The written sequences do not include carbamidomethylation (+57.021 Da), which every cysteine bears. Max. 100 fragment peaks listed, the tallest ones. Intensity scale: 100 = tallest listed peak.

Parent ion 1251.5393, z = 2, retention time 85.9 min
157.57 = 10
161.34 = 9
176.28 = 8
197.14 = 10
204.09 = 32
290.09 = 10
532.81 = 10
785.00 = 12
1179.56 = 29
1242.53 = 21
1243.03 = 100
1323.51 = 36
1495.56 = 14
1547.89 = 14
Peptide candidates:
1. ECREYCGVPGDGDEELLRFSN (confidence 60%)
2. other (confidence 40%)
Marked peaks:
b2: 290.09
y10: 1179.56
prec-H2O++: 1242.53
prec-NH3++: 1243.03
b11: 1323.51
b13: 1495.56

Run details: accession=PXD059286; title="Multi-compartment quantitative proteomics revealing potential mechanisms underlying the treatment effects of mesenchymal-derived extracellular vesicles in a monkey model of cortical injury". This one is from Macaca mulatta. Aged female rhesus monkeys received a cortical injury to the hand area of primary motor cortex and were given intravenous vehicle (PBS) or mesenchymal stromal cell-derived extracellular vesicles; brain tissue, CSF and plasma proteomes were profiled over time. These runs are depleted plasma collected 14 days after injury, before the second infusion, from six monkeys. The sample: material: depleted plasma; health: cortical injury of primary motor cortex; time: 14 days after injury (before second infusion). Peptides were generated by digestion with trypsin. For these measurements the instrument was Orbitrap Fusion Lumos and fragmentation was done by HCD.